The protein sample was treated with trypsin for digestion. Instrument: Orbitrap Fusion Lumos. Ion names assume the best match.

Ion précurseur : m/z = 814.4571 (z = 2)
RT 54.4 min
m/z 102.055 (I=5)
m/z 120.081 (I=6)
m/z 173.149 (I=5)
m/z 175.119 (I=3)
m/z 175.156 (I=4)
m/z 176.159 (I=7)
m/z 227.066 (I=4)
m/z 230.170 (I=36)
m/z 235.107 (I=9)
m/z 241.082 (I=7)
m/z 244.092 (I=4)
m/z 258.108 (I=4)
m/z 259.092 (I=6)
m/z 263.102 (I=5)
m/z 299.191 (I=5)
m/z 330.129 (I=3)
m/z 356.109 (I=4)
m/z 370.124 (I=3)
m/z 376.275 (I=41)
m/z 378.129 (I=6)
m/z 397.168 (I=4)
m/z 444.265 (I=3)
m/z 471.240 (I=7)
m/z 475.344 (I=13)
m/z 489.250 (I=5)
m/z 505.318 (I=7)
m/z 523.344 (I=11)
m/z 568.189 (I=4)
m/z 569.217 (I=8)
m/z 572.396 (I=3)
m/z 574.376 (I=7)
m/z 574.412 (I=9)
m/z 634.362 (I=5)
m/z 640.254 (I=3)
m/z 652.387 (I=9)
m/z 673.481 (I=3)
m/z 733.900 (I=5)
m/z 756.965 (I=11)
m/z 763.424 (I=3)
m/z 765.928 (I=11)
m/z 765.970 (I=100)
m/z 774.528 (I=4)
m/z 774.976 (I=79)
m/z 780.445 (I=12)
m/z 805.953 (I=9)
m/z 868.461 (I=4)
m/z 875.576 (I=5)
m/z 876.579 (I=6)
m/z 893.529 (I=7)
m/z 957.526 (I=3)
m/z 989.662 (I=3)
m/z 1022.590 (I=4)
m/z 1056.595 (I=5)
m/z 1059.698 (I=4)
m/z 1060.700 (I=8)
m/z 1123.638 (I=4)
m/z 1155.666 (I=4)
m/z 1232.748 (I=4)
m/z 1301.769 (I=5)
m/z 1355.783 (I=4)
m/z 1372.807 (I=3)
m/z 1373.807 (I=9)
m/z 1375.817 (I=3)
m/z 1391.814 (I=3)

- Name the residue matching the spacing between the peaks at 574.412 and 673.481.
  Gap of 99.069 observed, consistent with residue mass 99.068 for valine (V).

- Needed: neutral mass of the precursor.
  It is 1626.900 Da, since (m/z − 1.00728) × 2 gives that value.

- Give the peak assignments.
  [(376.28, "y1 +K[TMT6plex]"), (475.34, "y2 +V"), (574.41, "y3 +V"), (673.48, "y4 +V"), (774.53, "y5 +T"), (875.58, "y6 +T"), (1059.70, "y8 +AL"), (397.17, "b1 +[TMT6plex]-S[Phospho]"), (569.22, "b3 +GD"), (640.25, "b4 +A"), (471.24, "b3-H3PO4"), (230.17, "tag ion")]

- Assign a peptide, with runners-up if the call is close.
  1. [TMT6plex]-S[Phospho]GDALTTVVVK[TMT6plex] - confident

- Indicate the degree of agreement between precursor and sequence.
  Theoretical m/z = 814.4572, thus error = -0.2 ppm.

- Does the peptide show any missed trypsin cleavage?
  None were missed.

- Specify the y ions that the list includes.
  y1, y2, y3, y4, y5, y6 and y8.

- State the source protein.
  Smad nuclear-interacting protein 1 (Snip1, Q8BIZ6), residues 18 to 28.